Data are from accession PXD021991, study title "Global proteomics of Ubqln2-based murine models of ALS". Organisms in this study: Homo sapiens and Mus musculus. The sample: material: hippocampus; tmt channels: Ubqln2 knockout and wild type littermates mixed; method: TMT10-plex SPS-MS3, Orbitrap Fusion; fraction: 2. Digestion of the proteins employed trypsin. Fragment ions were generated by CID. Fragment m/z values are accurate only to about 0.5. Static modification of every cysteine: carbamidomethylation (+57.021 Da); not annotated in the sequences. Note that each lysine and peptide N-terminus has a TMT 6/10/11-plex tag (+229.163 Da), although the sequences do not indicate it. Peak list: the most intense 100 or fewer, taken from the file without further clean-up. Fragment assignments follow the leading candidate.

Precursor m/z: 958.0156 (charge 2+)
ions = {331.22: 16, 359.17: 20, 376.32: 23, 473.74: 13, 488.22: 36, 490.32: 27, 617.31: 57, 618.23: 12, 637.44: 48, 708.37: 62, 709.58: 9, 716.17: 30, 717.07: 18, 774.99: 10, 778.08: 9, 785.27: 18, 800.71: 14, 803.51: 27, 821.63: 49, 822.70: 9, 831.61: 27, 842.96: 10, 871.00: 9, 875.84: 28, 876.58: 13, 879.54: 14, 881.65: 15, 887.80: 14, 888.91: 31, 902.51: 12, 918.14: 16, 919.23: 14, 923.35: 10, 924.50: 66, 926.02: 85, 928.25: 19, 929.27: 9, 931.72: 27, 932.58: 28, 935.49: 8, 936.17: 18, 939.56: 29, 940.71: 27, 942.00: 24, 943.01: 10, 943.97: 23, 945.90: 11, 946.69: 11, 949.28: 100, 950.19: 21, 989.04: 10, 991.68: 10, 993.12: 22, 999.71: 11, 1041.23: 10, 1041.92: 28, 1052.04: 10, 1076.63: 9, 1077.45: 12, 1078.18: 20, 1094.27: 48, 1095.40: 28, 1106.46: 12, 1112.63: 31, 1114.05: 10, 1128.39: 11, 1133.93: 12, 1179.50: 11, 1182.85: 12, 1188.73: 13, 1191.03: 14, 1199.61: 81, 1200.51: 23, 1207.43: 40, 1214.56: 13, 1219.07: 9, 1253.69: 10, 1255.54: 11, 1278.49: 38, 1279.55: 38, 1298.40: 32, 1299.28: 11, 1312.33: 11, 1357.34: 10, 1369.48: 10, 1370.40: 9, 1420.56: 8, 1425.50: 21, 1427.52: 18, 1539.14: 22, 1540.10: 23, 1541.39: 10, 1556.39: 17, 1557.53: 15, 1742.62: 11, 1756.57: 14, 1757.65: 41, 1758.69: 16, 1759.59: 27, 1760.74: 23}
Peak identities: 376.32 (y1 +K) | 490.32 (y2 +N) | 637.44 (y3 +F) | 708.37 (y4 +A) | 821.63 (y5 +L) | 1112.63 (y7 +YQ) | 1199.61 (y8 +S) | 1298.40 (y9 +V) | 359.17 (b1 +E) | 488.22 (b2 +E) | 617.31 (b3 +E) | 716.17 (b4 +V) | 1094.27 (b7 +SYQ) | 1207.43 (b8 +L) | 1278.49 (b9 +A) | 1425.50 (b10 +F) | 785.27 (b5-H2O) | 1077.45 (b7-NH3) | 331.22 (a1) | 803.51 (b5 or y5-H2O) | 618.23 (b3 M+1) | 717.07 (b4 M+1) | 822.70 (y5 M+1) | 1095.40 (b7 M+1) | 1200.51 (y8 M+1) | 1279.55 (b9 M+1) | 1299.28 (y9 M+1)
Match: EEEVSYQLAFNK
Match probability: 99%
Chemical formula: C81[13C]8H137N17[15N]2O27
Explained intensity: 39%
Bond coverage: 10 of 11
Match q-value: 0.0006
Precursor neutral mass: 1914.017 Da